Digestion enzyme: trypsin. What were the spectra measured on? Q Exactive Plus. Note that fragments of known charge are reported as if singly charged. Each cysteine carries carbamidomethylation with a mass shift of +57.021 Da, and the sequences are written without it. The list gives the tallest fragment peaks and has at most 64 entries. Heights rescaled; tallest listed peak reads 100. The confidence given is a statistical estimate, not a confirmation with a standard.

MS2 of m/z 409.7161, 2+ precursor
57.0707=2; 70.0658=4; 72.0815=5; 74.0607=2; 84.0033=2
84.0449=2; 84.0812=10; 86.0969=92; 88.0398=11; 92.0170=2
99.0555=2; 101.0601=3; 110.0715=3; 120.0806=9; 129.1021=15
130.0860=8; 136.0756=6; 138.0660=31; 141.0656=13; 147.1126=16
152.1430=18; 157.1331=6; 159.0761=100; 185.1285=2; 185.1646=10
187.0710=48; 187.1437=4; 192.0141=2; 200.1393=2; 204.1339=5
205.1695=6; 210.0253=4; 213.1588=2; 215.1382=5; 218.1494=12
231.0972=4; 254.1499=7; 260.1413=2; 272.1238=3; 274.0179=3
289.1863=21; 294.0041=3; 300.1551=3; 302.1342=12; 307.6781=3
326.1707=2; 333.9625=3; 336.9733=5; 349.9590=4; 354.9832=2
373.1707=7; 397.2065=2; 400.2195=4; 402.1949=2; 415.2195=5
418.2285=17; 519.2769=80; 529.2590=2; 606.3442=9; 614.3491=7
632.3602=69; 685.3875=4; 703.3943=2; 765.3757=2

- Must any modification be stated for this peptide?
  None.

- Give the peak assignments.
  - y1 +K, 147.11
- y2 +A, 218.15
- y3 +A, 289.19
- y4 +E, 418.23
- y5 +T, 519.28
- y5 2+, 260.14
- y6 +L, 632.36
- y7 +A, 703.39
- b2 +DA, 187.07
- b3 +L, 300.16
- y1-H2O, 129.10
- y1-NH3, 130.09
- y2-H2O, 200.14
- y4-H2O, 400.22
- y6-H2O, 614.35
- y6-H2O 2+, 307.68
- y7-H2O, 685.39
- a1, 88.04
- a2, 159.08
- AL-CO internal, 157.13
- AL internal, 185.13
- LT-CO internal, 187.14
- LT internal, 215.14
- TE internal, 231.10
- EAA internal, 272.12
- TEA internal, 302.13
- TEAA internal, 373.17
- ALTE internal, 415.22
- imm(T), 74.06
- imm(E-H2O), 84.04
- imm(K-NH3), 84.08
- imm(L/I), 86.10

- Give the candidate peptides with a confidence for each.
  1. DALTEAAK [0.99]

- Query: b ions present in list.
  b2 and b3.